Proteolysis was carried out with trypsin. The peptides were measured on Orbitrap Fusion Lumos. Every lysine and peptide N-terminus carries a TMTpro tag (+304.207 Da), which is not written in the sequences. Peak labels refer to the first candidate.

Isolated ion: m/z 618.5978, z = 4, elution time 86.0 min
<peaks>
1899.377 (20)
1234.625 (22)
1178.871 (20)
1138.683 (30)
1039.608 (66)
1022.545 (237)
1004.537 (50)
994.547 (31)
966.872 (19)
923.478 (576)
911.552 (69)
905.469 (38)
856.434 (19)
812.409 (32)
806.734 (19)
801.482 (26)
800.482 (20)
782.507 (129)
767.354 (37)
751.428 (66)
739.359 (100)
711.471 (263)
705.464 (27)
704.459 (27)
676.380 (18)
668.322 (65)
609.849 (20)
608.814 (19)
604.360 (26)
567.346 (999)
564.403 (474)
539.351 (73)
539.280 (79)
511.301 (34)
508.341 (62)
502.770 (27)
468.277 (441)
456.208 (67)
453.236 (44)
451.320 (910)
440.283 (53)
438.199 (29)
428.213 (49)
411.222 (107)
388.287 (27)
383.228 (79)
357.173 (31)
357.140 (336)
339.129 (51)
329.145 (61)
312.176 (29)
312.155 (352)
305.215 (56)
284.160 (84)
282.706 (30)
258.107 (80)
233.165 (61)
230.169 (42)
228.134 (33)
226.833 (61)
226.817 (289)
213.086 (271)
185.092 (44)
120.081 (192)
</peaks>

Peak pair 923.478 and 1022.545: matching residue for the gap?
Measured gap 99.067 versus residue mass 99.068: a match to valine (V).

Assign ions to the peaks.
451.320 y1; 564.403 y2; 282.706 y2++; 711.471 y3; 782.507 y4; 911.552 y5; 1039.608 y6; 1138.683 y7; 468.277 b1; 567.346 b2; 751.428 b4; 923.478 b6; 1022.545 b7; 1234.625 b9; 511.301 y6-H2O++; 905.469 b6-H2O; 1004.537 b7-H2O; 440.283 a1; 539.351 a2; 994.547 a7; 185.092 int PS; 213.086 int PD; 228.134 int VQ; 258.107 int QE; 284.160 int VPS; 312.155 int DVP; 329.145 int QEA; 357.140 int PSGD; 411.222 int VPDV; 428.213 int VQEA; 456.208 int PSGDV; 539.280 int PDVVQ; 668.322 int PDVVQE; 120.081 immonium F; 305.215 intact tag

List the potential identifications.
1. YVPSGDVPDVVQEAFIK (near certain, 99%)